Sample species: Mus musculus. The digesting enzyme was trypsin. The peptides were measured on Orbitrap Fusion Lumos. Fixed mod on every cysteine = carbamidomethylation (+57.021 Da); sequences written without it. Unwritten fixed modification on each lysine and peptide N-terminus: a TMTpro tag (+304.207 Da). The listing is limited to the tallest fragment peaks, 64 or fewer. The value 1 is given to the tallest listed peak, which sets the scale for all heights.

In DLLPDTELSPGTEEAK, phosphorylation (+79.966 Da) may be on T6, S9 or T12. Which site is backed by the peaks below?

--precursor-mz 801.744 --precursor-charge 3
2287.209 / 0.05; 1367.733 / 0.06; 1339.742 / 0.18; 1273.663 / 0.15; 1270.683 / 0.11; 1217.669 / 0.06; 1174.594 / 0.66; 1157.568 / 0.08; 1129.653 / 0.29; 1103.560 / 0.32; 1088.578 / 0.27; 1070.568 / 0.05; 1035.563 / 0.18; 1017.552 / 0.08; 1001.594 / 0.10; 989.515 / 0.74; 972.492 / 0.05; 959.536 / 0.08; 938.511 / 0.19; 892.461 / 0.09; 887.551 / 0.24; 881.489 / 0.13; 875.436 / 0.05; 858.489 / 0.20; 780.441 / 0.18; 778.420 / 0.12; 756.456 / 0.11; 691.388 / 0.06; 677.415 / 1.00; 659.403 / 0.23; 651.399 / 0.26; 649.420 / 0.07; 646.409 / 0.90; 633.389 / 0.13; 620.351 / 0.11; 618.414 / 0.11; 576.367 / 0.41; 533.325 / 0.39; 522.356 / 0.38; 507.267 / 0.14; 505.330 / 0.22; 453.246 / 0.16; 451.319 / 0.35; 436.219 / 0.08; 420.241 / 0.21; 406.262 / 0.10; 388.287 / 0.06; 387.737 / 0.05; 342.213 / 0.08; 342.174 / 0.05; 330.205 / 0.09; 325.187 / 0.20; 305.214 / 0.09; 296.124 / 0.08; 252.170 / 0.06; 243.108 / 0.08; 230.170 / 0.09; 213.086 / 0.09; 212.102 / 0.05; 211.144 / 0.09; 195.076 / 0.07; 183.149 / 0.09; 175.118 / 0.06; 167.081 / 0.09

What is seen for b6 at 959.536 and b7 at 1088.578 fits S9 and does not fit T6. Judged by y5 at 881.489, y6 at 938.511 and y7 at 1035.563, the fit is to S9 and not to T12. site: S9 | peptide: DLLPDTELS[Phospho]PGTEEAK.

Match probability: 99%
Assignments:
305.214,intact tag
420.241,b1
451.319,y1
505.330,a2
522.356,y2
533.325,b2
618.414,a3
633.389,y3-H2O
646.409,b3
651.399,y3
780.441,y4
858.489,b5
881.489,y5
938.511,y6
959.536,b6
1017.552,y7-H2O
1035.563,y7
1070.568,b7-H2O
1088.578,b7
1217.669,y9-H3PO4
1270.683,b9-H3PO4
1367.733,b10-H3PO4